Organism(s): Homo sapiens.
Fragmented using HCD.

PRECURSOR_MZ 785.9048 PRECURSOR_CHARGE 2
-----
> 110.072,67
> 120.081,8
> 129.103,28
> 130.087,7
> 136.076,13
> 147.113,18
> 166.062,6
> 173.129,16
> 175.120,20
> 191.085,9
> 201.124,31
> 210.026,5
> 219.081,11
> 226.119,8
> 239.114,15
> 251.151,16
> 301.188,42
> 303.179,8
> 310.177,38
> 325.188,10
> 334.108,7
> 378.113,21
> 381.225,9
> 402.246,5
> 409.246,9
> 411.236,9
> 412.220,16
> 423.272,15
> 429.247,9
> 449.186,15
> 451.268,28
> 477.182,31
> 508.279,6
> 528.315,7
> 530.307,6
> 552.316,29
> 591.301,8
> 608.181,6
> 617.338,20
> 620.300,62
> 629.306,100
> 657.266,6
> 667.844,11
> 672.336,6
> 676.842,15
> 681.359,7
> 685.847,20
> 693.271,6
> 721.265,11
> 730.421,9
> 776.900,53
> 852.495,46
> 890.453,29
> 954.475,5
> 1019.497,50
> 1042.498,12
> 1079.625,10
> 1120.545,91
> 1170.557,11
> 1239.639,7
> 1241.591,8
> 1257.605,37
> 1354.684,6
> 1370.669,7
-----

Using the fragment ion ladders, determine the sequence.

Neutral mass 1569.795 Da (precursor m/z 785.9048, 2+).

Take water plus a proton (19.018) as the start and read the y series from the C-terminus:
y1 175.120: +156.102 = R
y2 303.179: +128.059 = Q
y3 402.246: +99.067 = V
y4 530.307: +128.061 = Q
y5 617.338: +87.031 = S
y6 730.421: +113.083 = L/I
y7 890.453: +160.032 = C(+57.02)
y8 1019.497: +129.044 = E
y9 1120.545: +101.048 = T
y10 1257.605: +137.060 = H
The gap from the last y ion to the whole peptide (MH+) is 313.20, which corresponds to a stretch that the mass alone does not identify

Series: b; read from: N-terminus; start: a proton (1.007):
b2 201.124: +200.117 = a gap, perhaps L/I + S, or T + V
b4 451.268: +250.144 = a gap, perhaps H + L/I
b5 552.316: +101.048 = T
b6 681.359: +129.043 = E
b8 954.475: +273.116 = a gap, perhaps C(+57.02) + L/I, or S + W

The complement of y 1257.605 lies 113.08 from b 201.124: L/I

So far the sequence reads [gap 200.117]LHTEC[Carbamidomethyl]LSQVQR, with masses in place of the unread parts. I and L are not distinguished.

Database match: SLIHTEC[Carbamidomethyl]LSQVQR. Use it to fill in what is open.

Gap 200.117 -> SL (200.116)
Calculated mass 1569.793 Da; observed 1569.795 Da.

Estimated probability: 99%
Peaks accounted for:
110.07	H immonium
173.13	a2
175.12	y1
201.12	b2
239.11	int(HT)
251.15	int(IH)
303.18	y2
402.25	y3
423.27	a4
451.27	b4
530.31	y4
552.32	b5
617.34	y5
620.30	y10-H2O++
629.31	y10++
676.84	y11-H2O++
681.36	b6
685.85	y11++
730.42	y6
776.90	prec-H2O++
890.45	y7
954.48	b8
1019.50	y8
1120.55	y9
1257.61	y10
Further peaks fit a co-eluting peptide: M[Oxidation]ADC[Carbamidomethyl]GGLPQVVQPGK, charge 2, m/z 786.88; its peaks: y1 147.11, b2 219.08, y3 301.19, b3 334.11, y4 429.25, y5 528.32, b6 608.18, b7 721.27, y8 852.50, y11 1079.63, y13 1354.68